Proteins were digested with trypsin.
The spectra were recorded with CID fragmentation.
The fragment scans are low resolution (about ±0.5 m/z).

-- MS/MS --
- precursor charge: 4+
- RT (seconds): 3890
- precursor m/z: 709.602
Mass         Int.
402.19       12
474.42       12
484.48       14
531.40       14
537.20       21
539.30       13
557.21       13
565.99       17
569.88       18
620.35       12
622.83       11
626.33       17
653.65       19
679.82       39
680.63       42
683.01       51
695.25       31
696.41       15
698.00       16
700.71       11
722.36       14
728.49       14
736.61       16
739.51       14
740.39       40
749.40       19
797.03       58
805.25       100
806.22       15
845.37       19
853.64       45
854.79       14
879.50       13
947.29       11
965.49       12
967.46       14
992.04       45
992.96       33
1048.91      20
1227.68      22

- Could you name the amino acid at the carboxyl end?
  Arginine, written R.

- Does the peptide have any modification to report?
  Yep: a TMT 6/10/11-plex tag on the N-terminus.

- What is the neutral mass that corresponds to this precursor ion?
  2834.379 Da, the result of (m/z minus 1.00728) times 4.

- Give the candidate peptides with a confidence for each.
    [TMT6plex]-ENFEESYVHLDIYGGLNSHLNR | very high, 99%

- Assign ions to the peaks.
  402.19	y_3
539.30	y_4
626.33	y_5
740.39	y_6
967.46	y_9
484.48	y_9 2+
565.99	y_10 2+
622.83	y_11 2+
679.82	y_12 2+
736.61	y_13 2+
805.25	y_14 2+
537.20	y_14 3+
653.65	y_17 3+
620.35	b_3
749.40	b_4
965.49	b_6
1227.68	b_8
683.01	b_9 2+
797.03	b_11 2+
992.04	b_15 2+
1048.91	b_16 2+
722.36	y_6-H2O
739.51	b_10 2+ or y_19 3+
853.64	b_12 2+ or y_7